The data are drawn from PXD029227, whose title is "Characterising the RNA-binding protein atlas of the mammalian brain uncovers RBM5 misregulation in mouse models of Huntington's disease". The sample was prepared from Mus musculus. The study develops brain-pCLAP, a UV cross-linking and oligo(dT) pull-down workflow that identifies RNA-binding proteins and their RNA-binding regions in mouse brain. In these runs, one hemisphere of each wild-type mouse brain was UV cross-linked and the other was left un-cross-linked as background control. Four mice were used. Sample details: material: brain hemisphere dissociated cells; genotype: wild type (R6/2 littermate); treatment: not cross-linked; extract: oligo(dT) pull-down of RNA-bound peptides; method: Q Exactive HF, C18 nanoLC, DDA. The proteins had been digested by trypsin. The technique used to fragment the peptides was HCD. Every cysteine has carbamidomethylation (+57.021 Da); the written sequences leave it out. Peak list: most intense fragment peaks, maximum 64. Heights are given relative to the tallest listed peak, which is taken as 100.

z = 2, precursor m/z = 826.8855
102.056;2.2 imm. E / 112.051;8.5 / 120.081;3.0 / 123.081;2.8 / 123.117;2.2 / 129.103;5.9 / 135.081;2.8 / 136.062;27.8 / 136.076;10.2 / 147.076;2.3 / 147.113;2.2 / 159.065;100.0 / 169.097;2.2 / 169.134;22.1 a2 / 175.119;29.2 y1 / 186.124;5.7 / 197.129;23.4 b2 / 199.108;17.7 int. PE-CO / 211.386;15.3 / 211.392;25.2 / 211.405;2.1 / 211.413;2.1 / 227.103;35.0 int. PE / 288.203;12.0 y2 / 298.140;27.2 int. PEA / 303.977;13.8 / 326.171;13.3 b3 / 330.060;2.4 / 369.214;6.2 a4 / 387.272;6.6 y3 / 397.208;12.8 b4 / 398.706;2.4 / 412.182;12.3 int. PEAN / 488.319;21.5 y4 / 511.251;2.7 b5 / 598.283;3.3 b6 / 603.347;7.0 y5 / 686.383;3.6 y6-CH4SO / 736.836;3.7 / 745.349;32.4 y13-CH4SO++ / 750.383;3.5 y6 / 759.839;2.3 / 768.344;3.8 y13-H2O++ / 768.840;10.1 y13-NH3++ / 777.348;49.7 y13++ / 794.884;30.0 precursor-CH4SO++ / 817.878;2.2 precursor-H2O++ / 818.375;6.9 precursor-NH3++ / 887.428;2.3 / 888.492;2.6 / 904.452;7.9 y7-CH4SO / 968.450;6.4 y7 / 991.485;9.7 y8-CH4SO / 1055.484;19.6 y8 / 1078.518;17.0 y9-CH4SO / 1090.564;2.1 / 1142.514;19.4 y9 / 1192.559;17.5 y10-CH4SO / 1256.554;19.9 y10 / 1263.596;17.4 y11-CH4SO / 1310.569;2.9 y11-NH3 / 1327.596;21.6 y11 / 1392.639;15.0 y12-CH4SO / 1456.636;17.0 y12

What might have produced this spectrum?
1. VPEANSSW(diox)M(ox)DTVIR - 90%